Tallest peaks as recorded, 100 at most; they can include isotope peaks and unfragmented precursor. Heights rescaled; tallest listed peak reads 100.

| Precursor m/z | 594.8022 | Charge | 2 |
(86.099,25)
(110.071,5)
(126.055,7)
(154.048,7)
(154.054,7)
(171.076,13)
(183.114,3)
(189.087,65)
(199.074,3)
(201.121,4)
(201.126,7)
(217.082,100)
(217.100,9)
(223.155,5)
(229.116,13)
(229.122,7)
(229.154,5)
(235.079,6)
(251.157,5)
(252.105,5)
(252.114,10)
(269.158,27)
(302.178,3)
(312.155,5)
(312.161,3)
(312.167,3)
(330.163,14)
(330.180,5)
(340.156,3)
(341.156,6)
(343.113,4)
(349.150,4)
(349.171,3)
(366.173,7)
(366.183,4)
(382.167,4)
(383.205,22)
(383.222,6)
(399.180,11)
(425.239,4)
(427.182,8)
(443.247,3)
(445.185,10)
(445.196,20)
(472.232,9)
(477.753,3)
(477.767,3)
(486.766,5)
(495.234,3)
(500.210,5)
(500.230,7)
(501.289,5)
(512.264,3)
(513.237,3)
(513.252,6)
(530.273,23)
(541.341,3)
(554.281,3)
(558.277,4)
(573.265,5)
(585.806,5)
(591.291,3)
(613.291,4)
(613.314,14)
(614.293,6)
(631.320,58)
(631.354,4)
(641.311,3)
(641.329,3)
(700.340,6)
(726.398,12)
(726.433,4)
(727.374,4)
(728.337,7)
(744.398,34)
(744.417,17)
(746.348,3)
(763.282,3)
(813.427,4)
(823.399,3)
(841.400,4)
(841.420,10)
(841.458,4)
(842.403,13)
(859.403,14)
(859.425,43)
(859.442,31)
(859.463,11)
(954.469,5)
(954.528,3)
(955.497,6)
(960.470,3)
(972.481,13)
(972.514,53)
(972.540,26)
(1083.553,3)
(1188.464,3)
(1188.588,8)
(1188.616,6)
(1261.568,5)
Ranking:
1. SELDLTFNHL: 99%
Molecular formula: C53H81N13O18 | Precursor error: +6.4 ppm | Matched intensity: 61% | Bond coverage: 7 of 9 | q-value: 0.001 | From protein: Leucine-rich repeats and immunoglobulin-like domains protein 3 (LRIG3, Q6UXM1) | Position in protein: 314-323 | Organism: Homo sapiens | Neutral mass: 1187.590 Da
Assignments:
269.158,y2
383.205,y3
530.273,y4
631.320,y5
744.398,y6
859.425,y7
972.514,y8
486.766,y8²⁺
217.082,b2
330.163,b3
445.196,b4
558.277,b5
366.173,y3-NH3
512.264,y4-H2O
513.252,y4-NH3
613.314,y5-H2O
614.293,y5-NH3
726.398,y6-H2O
727.374,y6-NH3
841.420,y7-H2O
842.403,y7-NH3
955.497,y8-NH3
477.753,y8-H2O²⁺
1083.553,y9-H2O
199.074,b2-H2O
312.155,b3-H2O
427.182,b4-H2O
641.311,b6-H2O
189.087,a2
1188.588,p
229.116,internal LD
399.180,internal FNH
443.247,internal LDLT
86.099,immonium L/I
110.071,immonium H

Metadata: Sample origin: Homo sapiens. Non-denaturing cell lysis, MHC class I immunoaffinity purification with pan-HLA class I antibody W6/32, acid elution of peptides, fractionation into 9 peptide pools per line; DDA on a SCIEX TripleTOF 5600+. Conditions of this sample: strain: LCL 721.220; material: B-lymphoblast cell line; genotype: HLA-B*44:05 with tapasin; extract: MHC class I immunoaffinity purified peptides, acid eluted; fraction: 6. Protease: none. Measured on TripleTOF 5600.